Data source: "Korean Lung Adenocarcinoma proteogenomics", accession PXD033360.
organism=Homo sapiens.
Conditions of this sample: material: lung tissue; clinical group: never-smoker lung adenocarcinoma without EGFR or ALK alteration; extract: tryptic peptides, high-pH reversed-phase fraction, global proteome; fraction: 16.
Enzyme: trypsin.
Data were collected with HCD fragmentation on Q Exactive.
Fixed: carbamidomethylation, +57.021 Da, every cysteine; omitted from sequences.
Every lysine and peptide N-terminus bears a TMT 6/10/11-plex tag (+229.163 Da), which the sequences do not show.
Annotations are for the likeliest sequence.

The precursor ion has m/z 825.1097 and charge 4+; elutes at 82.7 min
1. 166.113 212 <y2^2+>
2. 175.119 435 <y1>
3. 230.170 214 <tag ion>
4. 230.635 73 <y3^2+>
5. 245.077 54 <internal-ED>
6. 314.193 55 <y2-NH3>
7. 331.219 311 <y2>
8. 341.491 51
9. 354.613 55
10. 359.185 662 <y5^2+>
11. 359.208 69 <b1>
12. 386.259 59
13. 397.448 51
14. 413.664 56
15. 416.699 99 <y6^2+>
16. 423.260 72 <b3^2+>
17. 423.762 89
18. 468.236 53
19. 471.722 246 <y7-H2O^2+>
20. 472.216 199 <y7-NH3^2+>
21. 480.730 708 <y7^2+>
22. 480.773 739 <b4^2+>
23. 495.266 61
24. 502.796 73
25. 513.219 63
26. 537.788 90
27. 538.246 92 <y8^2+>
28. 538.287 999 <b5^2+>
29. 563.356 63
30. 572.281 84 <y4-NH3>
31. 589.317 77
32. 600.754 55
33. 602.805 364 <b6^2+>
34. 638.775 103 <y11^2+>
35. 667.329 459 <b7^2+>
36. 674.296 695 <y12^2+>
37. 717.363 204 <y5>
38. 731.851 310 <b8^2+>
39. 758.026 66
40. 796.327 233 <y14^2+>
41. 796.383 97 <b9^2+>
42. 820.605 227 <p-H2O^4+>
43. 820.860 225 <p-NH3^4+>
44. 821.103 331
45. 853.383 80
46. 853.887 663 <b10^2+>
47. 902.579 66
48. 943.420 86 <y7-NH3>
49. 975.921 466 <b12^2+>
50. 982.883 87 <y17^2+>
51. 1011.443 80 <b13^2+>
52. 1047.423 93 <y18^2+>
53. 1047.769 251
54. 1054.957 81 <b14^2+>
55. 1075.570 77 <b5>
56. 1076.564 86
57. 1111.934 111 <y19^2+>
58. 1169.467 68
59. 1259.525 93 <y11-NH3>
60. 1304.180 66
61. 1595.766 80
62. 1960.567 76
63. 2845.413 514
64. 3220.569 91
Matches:
#1 EKEDDEEEEDEDASGGDQDQEERR (prob. 0.99)
Chemical formula: C123[13C]8H203N35[15N]2O62; Calculated mass: 3296.4078 Da; Precursor error: +0.6 ppm; Share of listed intensity explained: 79%; Cleavages seen: 19 of 23; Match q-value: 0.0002; Protein: Double-strand-break repair protein rad21 homolog (RAD21, O60216); Species: Homo sapiens; Measured neutral mass: 3296.410 Da; Order taken from the database: K2-E3, E11-D12, Q20-E21